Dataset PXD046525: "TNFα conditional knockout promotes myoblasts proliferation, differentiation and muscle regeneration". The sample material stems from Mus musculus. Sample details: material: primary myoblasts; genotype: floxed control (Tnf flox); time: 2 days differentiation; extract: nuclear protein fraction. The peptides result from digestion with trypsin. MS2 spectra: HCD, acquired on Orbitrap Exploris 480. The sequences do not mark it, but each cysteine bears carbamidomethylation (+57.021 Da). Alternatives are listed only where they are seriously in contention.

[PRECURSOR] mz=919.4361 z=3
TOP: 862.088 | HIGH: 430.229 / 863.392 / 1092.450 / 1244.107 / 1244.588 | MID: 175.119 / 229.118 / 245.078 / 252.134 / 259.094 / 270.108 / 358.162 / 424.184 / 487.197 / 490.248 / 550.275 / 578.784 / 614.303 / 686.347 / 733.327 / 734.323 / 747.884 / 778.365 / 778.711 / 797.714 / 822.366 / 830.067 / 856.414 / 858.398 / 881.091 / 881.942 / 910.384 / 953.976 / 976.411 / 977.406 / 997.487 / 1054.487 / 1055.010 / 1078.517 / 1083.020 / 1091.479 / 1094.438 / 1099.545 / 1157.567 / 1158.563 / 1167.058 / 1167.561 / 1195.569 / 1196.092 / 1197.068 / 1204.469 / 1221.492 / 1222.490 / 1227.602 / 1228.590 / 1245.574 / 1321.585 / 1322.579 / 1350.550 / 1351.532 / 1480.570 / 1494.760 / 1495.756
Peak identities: 430.229 y4 | 686.347 y7 +AGQ | 858.398 y9 +GD | 1099.545 y11 +P[Oxidation]K | 550.275 y11 2+ | 578.784 y12 2+ +G | 1227.602 y13 +A | 614.303 y13 2+ | 1494.760 y16 +PGI | 747.884 y16 2+ | 881.942 y19 2+ +PGN | 953.976 y21 2+ +GS | 997.487 y22 2+ +S | 1083.020 y24 2+ +GN | 1167.058 y26 2+ +PA | 1195.569 y27 2+ +G | 1244.107 y28 2+ +P | 862.088 y29 3+ +P | 881.091 y30 3+ +G | 270.108 b3 +DGP | 424.184 b5 +PG | 1091.479 b13 | 1158.563 y26-NH3 2+ | 976.411 b12-H2O | 977.406 b12-NH3 | 252.134 int GPP | 1167.561 y26 2+ M+1 | 1495.756 y16 M+1
Top hit: DGPPGPAGNSGSPGNPGIAGP[Oxidation]KGDAGQPGEK
Est. probability: 0.75
Competing matches: another sequence or form, 0.25
Observed mass: 2755.286 Da